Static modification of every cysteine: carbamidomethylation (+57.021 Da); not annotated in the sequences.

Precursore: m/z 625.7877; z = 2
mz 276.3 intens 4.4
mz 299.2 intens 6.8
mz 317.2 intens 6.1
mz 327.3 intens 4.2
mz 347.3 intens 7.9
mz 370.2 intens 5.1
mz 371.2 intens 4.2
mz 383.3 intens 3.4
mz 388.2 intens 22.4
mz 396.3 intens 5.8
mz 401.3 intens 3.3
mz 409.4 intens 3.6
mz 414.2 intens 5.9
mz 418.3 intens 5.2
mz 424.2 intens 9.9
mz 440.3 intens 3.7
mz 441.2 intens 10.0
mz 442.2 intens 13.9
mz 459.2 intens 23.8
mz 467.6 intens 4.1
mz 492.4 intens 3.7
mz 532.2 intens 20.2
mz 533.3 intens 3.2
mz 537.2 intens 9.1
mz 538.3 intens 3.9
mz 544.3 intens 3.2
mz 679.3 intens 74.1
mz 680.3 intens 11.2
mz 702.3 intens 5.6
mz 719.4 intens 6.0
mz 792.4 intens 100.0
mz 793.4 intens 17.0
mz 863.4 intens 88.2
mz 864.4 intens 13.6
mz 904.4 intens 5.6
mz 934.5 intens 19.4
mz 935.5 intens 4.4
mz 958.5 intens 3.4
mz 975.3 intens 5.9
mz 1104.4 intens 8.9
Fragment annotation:
276.3 y2 +EK
347.3 y3 +A
418.3 y4 +A
532.2 y5 +N
679.3 y6 +M(ox)
792.4 y7 +I
863.4 y8 +A
934.5 y9 +A
317.2 b3 +DSN
388.2 b4 +A
459.2 b5 +A
719.4 b7 +IM(ox)
904.4 b9 +NA
975.3 b10 +A
1104.4 b11 +E
401.3 y4-NH3
299.2 b3-H2O
370.2 b4-H2O
441.2 b5-H2O
442.2 b5-NH3
702.3 b7-NH3
958.5 b10-NH3
544.3 a6
533.3 y5 M+1
680.3 y6 M+1
793.4 y7 M+1
864.4 y8 M+1
935.5 y9 M+1
Rank 1: DSNAAIM(ox)NAAEK [almost certain]
Modified residues: oxidation on M7 | Chemical formula: C49H83N15O21S | Theoretical neutral mass: 1249.5609 Da | Source protein: ATP-dependent zinc metalloprotease FtsH 1 (ftsH1, Q6MLS7) | Residues: 619-630 | Organism: Bdellovibrio bacteriovorus

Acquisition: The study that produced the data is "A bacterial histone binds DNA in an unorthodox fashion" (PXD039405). Experimental condition: organism: Bdellovibrio bacteriovorus; material: cells; extract: sucrose gradient top fraction (soluble cytosolic proteins); method: LTQ Orbitrap Velos, CID, 120 min stepped gradient. Peptides were produced with trypsin as the protease. MS/MS fragmentation: CID. Fragment tolerance: 0.5 m/z.